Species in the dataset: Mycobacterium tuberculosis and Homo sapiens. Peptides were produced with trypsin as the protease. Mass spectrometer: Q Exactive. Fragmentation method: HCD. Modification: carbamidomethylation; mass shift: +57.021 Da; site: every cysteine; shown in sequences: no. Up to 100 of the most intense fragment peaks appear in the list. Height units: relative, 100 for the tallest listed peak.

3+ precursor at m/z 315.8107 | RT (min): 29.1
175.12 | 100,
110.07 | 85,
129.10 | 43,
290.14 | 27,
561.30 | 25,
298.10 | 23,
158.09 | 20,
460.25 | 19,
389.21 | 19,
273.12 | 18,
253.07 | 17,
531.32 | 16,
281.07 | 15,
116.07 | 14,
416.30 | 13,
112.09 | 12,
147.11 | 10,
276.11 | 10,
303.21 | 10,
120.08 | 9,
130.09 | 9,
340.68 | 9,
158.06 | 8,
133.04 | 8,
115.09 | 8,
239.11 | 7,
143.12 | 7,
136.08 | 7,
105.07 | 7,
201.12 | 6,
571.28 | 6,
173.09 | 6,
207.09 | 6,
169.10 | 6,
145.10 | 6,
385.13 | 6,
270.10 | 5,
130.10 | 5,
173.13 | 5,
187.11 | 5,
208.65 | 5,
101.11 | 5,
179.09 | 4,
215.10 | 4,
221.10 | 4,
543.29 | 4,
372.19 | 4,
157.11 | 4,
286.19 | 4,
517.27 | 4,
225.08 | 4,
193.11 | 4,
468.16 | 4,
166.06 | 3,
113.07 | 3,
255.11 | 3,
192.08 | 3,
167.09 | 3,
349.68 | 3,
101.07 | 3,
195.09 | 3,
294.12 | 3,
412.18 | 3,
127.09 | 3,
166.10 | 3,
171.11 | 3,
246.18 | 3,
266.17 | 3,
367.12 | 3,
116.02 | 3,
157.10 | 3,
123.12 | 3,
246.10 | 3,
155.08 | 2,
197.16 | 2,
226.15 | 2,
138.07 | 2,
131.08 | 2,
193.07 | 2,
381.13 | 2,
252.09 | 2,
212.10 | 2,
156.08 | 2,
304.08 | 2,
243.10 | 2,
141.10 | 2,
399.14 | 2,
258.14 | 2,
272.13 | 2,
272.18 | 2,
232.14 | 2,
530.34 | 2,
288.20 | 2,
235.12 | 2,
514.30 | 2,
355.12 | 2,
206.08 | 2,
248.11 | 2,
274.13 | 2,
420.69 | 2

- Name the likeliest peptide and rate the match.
  SCHTAVDR
ID confidence: very high, 99%
Alternative assignments: none close

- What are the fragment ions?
  175.12: y1 | 290.14: y2 | 389.21: y3 | 460.25: y4 | 561.30: y5 | 349.68: y6++ | 385.13: b3 | 193.07: b3++ | 157.11: y1-H2O | 158.09: y1-NH3 | 272.13: y2-H2O | 273.12: y2-NH3 | 372.19: y3-NH3 | 543.29: y5-H2O | 340.68: y6-H2O++ | 420.69: y7-H2O++ | 367.12: b3-H2O | 468.16: b4-H2O | 270.10: b5-H2O++ | 143.12: internal AV-CO | 145.10: internal TA-CO | 155.08: internal TA-H2O | 171.11: internal AV | 173.09: internal TA | 187.11: internal VD-CO | 215.10: internal VD | 221.10: internal HT-H2O | 239.11: internal HT | 298.10: internal CH | 381.13: internal CHT-H2O | 399.14: internal CHT | 110.07: Imm-H | 112.09: Imm-R-NH3 | 133.04: Imm-C(cam)

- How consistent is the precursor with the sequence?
  The m/z calculates to 315.8117, so the error is -3.3 ppm.

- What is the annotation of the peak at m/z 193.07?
  The peak at m/z 193.07 belongs to b3++, i.e. the first 3 residues (SCH), charge 2+.

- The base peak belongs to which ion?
  Ion: y1. m/z: 175.12. Corresponds to the last residue (R), charge 1+.